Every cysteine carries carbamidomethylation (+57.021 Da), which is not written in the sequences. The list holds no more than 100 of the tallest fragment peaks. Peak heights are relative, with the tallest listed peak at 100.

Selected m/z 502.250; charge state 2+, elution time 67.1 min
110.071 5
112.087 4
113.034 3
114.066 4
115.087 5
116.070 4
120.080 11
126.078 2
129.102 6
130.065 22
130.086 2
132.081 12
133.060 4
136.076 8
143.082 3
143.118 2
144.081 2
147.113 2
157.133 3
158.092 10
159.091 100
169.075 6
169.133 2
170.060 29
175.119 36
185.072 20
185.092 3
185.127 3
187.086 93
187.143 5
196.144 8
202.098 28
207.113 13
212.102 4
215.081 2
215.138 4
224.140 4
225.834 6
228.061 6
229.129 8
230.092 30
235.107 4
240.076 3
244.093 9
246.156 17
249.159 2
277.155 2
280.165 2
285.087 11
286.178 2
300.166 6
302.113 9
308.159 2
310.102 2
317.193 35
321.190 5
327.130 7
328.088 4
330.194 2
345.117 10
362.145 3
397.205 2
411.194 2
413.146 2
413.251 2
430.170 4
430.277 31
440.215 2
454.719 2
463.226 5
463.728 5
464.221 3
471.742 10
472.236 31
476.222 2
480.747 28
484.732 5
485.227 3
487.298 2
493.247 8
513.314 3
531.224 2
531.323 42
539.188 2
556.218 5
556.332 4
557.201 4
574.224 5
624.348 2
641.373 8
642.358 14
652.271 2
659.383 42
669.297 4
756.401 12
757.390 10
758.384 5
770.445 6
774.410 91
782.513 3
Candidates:
* (+43.01)-WDQTLAAR (prob. 90%)
PTMs: carbamylation on the N-terminus
Elemental formula: C43H66N14O14
Calculated monoisotopic mass: 1002.4883 Da
Share of listed intensity explained: 55%
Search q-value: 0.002
Source protein: Protein polybromo-1 (PBRM1, Q86U86)
Precursor neutral mass: 1002.485 Da
Annotated peaks: 159.091 [imm W], 774.410 [y7], 531.323 [y5], 659.383 [y6], 175.119 [y1], 317.193 [y3], 430.277 [y4], 230.092 [b1], 202.098 [a1], 246.156 [y2], 642.358 [y6-NH3], 756.401 [y7-H2O], 158.092 [y1-NH3], 345.117 [b2], 244.093 [DQ internal], 493.247 [precursor-H2O(2+)], 229.129 [y2-NH3], 641.373 [y6-H2O], 300.166 [y3-NH3], 574.224 [b4], 556.218 [b4-H2O], 115.087 [AA-CO internal], 187.143 [TL-CO internal], 321.190 [y6-H2O(2+)], 112.087 [imm R-NH3], 215.138 [TL internal], 557.201 [b4-NH3], 669.297 [b5-H2O], 143.082 [AA internal], 513.314 [y5-H2O], 185.127 [LA internal], 157.133 [LA-CO internal], 413.251 [y4-NH3], 330.194 [y6(2+)], 286.178 [TLA internal]

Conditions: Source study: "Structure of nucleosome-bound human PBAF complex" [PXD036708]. The sample was sourced from Homo sapiens. Sample conditions: strain: Expi293F; material: purified recombinant PBAF complex bound to acetylated nucleosome; treatment: DSS cross-linking with ADP-BeF3. The proteins had been digested by trypsin. Instrument: Q Exactive (fragmentation by HCD).